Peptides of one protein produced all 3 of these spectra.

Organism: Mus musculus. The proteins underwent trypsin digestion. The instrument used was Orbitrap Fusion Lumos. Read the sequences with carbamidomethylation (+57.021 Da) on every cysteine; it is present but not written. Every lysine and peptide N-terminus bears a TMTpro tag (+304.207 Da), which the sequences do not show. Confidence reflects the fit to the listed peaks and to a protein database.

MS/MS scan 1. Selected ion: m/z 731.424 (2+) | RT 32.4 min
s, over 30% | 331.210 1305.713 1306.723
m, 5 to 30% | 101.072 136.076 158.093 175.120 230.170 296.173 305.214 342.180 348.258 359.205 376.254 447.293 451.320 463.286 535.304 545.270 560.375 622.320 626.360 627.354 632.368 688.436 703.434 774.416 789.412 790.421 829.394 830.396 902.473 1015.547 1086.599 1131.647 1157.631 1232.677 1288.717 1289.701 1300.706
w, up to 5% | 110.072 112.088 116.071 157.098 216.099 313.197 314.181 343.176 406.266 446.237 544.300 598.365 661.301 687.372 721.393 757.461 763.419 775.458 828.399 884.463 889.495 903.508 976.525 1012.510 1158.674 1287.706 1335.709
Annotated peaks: 175.120 [y1], 331.210 [y3], 446.237 [y4], 687.372 [y6], 774.416 [y7], 902.473 [y8], 1015.547 [y9], 1086.599 [y10], 376.254 [b1], 447.293 [b2], 560.375 [b3], 688.436 [b4], 775.458 [b5], 1131.647 [b8], 158.093 [y1-NH3], 313.197 [y3-H2O], 314.181 [y3-NH3], 884.463 [y8-H2O], 757.461 [b5-H2O], 348.258 [a1], 101.072 [imm(Q)], 112.088 [imm(R-NH3)], 305.214 [intact tag]
Candidates, best first: {"AAIQSQLDGVR": 0.99}

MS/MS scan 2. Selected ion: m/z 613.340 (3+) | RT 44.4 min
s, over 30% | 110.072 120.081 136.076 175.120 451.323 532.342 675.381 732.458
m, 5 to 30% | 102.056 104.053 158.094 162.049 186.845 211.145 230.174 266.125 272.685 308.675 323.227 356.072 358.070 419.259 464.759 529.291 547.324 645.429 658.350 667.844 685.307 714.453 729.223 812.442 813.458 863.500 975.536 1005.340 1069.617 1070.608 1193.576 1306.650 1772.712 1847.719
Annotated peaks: 175.120 [y1], 547.324 [y5], 675.381 [y6], 812.442 [y7], 1193.576 [y10], 1306.650 [y11], 419.259 [b1], 532.342 [b2], 645.429 [b3], 732.458 [b4], 863.500 [b5], 158.094 [y1-NH3], 658.350 [y6-NH3], 714.453 [b4-H2O], 266.125 [int. HQ], 104.053 [imm(M)], 110.072 [imm(H)], 136.076 [imm(Y)]
Candidates, best first: {"NLLSMYHQALSTR": 0.99}

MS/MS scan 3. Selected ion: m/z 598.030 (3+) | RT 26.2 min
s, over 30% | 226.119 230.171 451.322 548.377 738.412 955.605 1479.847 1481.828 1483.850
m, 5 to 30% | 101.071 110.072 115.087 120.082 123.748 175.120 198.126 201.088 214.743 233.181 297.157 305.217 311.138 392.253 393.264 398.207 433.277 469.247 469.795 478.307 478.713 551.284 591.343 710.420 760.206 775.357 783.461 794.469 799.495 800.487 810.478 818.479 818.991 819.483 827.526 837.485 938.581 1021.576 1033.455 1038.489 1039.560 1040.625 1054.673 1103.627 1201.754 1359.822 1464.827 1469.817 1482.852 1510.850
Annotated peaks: 451.322 [y1], 548.377 [y2], 955.605 [y6], 478.307 [y6 2+], 1054.673 [y7], 1201.754 [y8], 1359.822 [y10], 433.277 [b1], 591.343 [b3], 738.412 [b4], 837.485 [b5], 938.581 [y6-NH3], 469.795 [y6-NH3 2+], 819.483 [b5-H2O], 710.420 [a4], 101.071 [imm(Q)], 120.082 [imm(F)], 305.217 [intact tag]
Candidates, best first: {"QTGFVPPGRPK": 0.99}

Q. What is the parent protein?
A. Exocyst complex component 3 (Exoc3, Q6KAR6).

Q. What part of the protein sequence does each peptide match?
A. AAIQSQLDGVR (59-69), QTGFVPPGRPK (242-252), NLLSMYHQALSTR (320-332).

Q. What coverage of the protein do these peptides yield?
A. 5% (35 of 755 residues).